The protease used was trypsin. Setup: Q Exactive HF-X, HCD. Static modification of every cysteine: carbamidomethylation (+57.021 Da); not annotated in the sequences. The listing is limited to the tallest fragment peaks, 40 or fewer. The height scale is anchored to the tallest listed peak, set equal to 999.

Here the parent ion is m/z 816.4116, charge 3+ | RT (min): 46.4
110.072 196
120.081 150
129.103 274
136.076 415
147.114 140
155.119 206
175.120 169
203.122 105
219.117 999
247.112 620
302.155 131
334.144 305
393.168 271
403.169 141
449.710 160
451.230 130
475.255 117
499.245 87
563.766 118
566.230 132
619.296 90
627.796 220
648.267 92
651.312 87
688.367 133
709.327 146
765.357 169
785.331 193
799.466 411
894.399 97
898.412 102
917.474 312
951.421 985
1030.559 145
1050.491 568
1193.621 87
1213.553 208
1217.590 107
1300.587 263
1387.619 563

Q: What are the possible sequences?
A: KEDGSMHIVEQYLTQNVDNVK (prob. 90%)

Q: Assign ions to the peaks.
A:
* 136.076 = imm Y
* 917.474 = y8
* 129.103 = y1-H2O
* 393.168 = b7++
* 627.796 = b11++
* 110.072 = imm H
* 785.331 = b7
* 449.710 = b8++
* 709.327 = b12++
* 1030.559 = y9
* 147.114 = y1
* 688.367 = y6
* 563.766 = b10++
* 475.255 = y4
* 898.412 = b8
* 648.267 = b6
* 1193.621 = y10
* 499.245 = b9++
Likely interfering peptide: M[+15.9949]VSSYVGENAEFER, charge 2, m/z 817.37; its peaks: y1 175.120, b2 247.112, b3 334.144, y3 451.230, y5 651.312, y6 765.357, y7 894.399, y8 951.421, y9 1050.491, y10 1213.553, y11 1300.587, y12 1387.619